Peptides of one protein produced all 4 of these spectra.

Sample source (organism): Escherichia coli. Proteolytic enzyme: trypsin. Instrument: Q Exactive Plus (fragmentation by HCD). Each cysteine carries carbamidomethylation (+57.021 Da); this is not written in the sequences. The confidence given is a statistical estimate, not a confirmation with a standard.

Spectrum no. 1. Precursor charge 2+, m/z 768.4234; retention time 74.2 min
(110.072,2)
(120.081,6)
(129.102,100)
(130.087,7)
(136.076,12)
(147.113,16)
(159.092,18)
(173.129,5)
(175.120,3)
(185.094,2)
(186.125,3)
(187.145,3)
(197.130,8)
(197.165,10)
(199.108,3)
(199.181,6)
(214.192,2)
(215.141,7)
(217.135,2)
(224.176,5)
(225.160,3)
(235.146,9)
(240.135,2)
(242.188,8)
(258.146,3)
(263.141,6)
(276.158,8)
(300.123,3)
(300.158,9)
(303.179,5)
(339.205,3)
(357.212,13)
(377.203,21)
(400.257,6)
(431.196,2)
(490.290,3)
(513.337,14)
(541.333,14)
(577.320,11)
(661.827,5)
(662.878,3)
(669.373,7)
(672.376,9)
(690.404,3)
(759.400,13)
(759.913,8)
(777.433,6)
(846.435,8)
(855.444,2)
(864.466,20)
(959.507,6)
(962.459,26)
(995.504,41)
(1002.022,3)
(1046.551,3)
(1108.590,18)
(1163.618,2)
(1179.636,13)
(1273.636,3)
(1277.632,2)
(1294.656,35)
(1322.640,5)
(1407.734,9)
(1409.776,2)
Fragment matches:
mz,ion
147.113,y1+ +K
276.158,y2+ +E
377.203,y3+ +T
490.290,y4+ +I
577.320,y5+ +S
690.404,y6+ +L
777.433,y7+ +S
864.466,y8+ +S
995.504,y9+ +M
1108.590,y10+ +I
1179.636,y11+ +A
1294.656,y12+ +D
1407.734,y13+ +I
242.188,b2+ +KI
357.212,b3+ +D
541.333,b5+ +AI
672.376,b6+ +M
759.400,b7+ +S
846.435,b8+ +S
959.507,b9+ +L
1046.551,b10+ +S
129.102,y1-H2O+
130.087,y1-NH3+
258.146,y2-H2O+
1277.632,y12-NH3+
224.176,b2-H2O+
225.160,b2-NH3+
339.205,b3-H2O+
214.192,a2+
513.337,a5+
759.913,precursor-NH3++
187.145,internal IT-CO
197.130,internal IT-H2O
215.141,internal IT
300.158,internal IDA
431.196,internal DAIM
Assignment: KIDAIMSSLSITEK
Assignment confidence: high
Could also be: n/a

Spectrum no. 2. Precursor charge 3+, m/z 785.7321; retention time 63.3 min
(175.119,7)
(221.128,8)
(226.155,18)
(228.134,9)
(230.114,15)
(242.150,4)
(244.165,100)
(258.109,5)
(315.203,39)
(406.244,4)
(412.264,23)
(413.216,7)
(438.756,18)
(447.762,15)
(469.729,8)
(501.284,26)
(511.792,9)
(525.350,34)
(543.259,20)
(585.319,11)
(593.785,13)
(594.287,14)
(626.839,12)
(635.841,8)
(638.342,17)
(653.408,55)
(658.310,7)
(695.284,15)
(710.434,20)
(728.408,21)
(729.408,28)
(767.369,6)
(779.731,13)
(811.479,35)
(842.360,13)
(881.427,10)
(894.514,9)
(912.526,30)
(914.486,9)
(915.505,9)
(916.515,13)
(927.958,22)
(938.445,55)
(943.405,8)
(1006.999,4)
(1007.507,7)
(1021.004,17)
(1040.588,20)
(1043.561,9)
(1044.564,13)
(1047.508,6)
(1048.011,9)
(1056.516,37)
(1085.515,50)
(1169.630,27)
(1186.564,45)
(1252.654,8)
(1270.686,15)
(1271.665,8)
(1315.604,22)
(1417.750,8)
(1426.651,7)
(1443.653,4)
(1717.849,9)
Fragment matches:
mz,ion
244.165,y2+ +PK
315.203,y3+ +A
501.284,y4+ +W
638.342,y5+ +H
881.427,y7+ +NE
938.445,y8+ +G
469.729,y8++
1085.515,y9+ +F
543.259,y9++
1186.564,y10+ +T
593.785,y10++
1315.604,y11+ +E
658.310,y11++
1443.653,y12+ +Q
412.264,b4+
525.350,b5+ +L
653.408,b6+ +Q
710.434,b7+ +G
811.479,b8+ +T
406.244,b8++
912.526,b9+ +T
1040.588,b10+ +Q
1169.630,b11+ +E
585.319,b11++
1270.686,b12+ +T
635.841,b12++
1417.750,b13+ +F
1717.849,b16+ +GNE
927.958,b17++ +H
1021.004,b18++ +W
1056.516,b19++ +A
226.155,y2-H2O+
1426.651,y12-NH3+
894.514,b9-H2O+
447.762,b9-H2O++
511.792,b10-H2O++
1252.654,b12-H2O+
626.839,b12-H2O++
1047.508,b19-H2O++
1048.011,b19-NH3++
779.731,precursor-H2O+++
230.114,internal TQ
242.150,internal LQ
258.109,internal QE
594.287,y10++ 13C
Assignment: RVGVLQGTTQETFGNEHWAPK
Assignment confidence: high
Could also be: n/a

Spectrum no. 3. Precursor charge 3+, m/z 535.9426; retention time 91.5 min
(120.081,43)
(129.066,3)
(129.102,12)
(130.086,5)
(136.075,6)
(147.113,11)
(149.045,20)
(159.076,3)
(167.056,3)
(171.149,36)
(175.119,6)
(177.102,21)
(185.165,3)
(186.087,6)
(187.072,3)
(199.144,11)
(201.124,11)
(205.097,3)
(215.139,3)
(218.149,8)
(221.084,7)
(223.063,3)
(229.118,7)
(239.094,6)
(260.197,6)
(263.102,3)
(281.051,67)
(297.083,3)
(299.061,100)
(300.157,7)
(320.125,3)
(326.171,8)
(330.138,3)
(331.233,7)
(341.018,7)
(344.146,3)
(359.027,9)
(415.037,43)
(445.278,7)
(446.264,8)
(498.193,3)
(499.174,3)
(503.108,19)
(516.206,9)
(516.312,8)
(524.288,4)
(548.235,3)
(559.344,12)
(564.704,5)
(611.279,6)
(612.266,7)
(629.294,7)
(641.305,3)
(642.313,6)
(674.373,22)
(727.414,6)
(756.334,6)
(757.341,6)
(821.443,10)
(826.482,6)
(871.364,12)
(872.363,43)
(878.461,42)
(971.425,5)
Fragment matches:
mz,ion
147.113,y1+ +K
218.149,y2+ +A
331.233,y3+ +L
446.264,y4+ +D
559.344,y5+ +I
674.373,y6+ +D
821.443,y7+ +F
878.461,y8+ +G
330.138,b3+ +NSQ
516.206,b5+ +GE
629.294,b6+ +L
129.102,y1-H2O+
130.086,y1-NH3+
201.124,y2-NH3+
498.193,b5-H2O+
499.174,b5-NH3+
611.279,b6-H2O+
612.266,b6-NH3+
300.157,internal GEL
320.125,internal GFD
344.146,internal DID
120.081,imm. F
Assignment: NSQGELVGFDIDLAK
Assignment confidence: high
Could also be: n/a

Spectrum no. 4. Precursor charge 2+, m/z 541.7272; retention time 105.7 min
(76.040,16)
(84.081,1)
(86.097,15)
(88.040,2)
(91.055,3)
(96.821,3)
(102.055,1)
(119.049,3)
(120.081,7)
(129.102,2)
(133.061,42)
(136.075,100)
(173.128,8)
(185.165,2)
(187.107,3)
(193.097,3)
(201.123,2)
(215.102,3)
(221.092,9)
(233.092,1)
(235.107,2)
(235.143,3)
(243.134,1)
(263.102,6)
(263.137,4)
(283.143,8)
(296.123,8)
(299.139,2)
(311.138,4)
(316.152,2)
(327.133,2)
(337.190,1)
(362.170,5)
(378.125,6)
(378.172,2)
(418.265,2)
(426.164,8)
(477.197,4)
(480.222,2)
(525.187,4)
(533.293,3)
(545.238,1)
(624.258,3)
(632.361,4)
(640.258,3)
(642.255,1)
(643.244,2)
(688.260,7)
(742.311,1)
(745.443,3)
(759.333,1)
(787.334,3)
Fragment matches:
mz,ion
76.040,y1+ +G
133.061,y2+ +G
296.123,y3+ +Y
311.138,b2+ +YF
426.164,b3+ +D
688.260,b5+ +FD
787.334,b6+ +V
283.143,a2+
759.333,a6+
187.107,internal DV-CO
193.097,internal YG-CO
215.102,internal DV
221.092,internal YG
235.107,internal FD-CO
235.143,internal VY-CO
263.102,internal FD
263.137,internal VY
362.170,internal FDV
477.197,internal DFDV
88.040,imm. D
120.081,imm. F
136.075,imm. Y
Assignment: YFDFDVYGG
Assignment confidence: high
Could also be: n/a
Probably mixed in: SLDVLEGYLVDGTLK [z=3] - b2+ 201.123, b3+ 316.152, y4+ 418.265, y5+ 533.293, y6+ 632.361, y7+ 745.443

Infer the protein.
Histidine-binding periplasmic protein (hisJ, P0AEU2).

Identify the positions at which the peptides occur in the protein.
NSQGELVGFDIDLAK (43-57), KIDAIMSSLSITEK (85-98), RVGVLQGTTQETFGNEHWAPK (135-155), YFDFDVYGG (252-260).

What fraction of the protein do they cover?
59/260 residues (23%).